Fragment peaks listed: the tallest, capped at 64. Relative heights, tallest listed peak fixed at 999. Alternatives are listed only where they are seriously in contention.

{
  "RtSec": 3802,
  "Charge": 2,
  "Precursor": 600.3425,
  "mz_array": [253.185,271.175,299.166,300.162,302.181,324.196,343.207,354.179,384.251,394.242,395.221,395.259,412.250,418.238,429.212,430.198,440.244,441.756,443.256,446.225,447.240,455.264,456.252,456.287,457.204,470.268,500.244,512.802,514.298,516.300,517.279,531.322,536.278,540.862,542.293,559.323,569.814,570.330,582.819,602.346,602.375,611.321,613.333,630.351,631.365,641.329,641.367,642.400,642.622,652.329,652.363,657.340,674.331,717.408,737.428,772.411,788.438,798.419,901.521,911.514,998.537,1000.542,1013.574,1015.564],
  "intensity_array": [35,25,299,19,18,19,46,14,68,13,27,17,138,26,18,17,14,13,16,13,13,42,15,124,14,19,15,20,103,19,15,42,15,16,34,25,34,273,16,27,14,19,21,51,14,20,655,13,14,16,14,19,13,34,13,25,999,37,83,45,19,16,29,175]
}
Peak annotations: a3 = 271.175; b3 = 299.166; y3 = 343.207; b4-H2O = 394.242; b4-NH3 = 395.221; b4 = 412.250; y4 = 456.287; a5 = 531.322; b5-NH3 = 542.293; b5 = 559.323; y5 = 570.330; b6-NH3 = 613.333; b6 = 630.351; y6 = 641.367; y7 = 788.438; y8 = 901.521; y9-NH3 = 998.537; b9 = 1013.574; y9 = 1015.564
Interpretation: ALNLFANLRPA - 99%
Molecular formula: C55H90N16O14
Calculated monoisotopic mass: 1198.6822 Da
Precursor mass error: -9.8 ppm
Share of listed intensity explained: 75%
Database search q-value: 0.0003
Specificity: one end was not made by the enzyme
Residues the ladder does not order: A1-L2, P10-A11

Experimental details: Proteolysis: trypsin.